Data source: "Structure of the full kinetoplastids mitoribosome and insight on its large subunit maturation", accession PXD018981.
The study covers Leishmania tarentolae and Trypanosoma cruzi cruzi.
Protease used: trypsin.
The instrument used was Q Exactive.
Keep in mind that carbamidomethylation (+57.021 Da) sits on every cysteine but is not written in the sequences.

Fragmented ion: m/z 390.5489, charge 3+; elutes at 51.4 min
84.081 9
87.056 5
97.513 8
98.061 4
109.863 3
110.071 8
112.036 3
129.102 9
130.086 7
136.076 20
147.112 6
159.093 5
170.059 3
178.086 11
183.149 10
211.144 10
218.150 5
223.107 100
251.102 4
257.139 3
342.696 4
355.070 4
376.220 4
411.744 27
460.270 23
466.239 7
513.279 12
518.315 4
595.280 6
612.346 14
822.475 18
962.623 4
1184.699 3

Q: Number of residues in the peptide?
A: The peptide has 11 residues.

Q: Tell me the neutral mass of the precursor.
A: 1168.625 Da. Working: subtract the proton mass 1.00728 from the m/z, then multiply by 3.

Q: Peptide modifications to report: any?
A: No, there is none to report.

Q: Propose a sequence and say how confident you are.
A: SYPPLVHASAK, probability 99%

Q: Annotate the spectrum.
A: immonium K-NH3 = 84.081; immonium H = 110.071; y(1)-H2O = 129.102; y(1)-NH3 = 130.086; immonium Y = 136.076; y(1) = 147.112; int(PL-CO) = 183.149; int(PL) = 211.144; y(2) = 218.150; a(2) = 223.107; b(2) = 251.102; y(5)^2+ = 257.139; y(4) = 376.220; y(8)^2+ = 411.744; y(9)^2+ = 460.270; y(5) = 513.279; y(6) = 612.346; y(8) = 822.475

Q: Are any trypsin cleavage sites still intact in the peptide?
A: None present.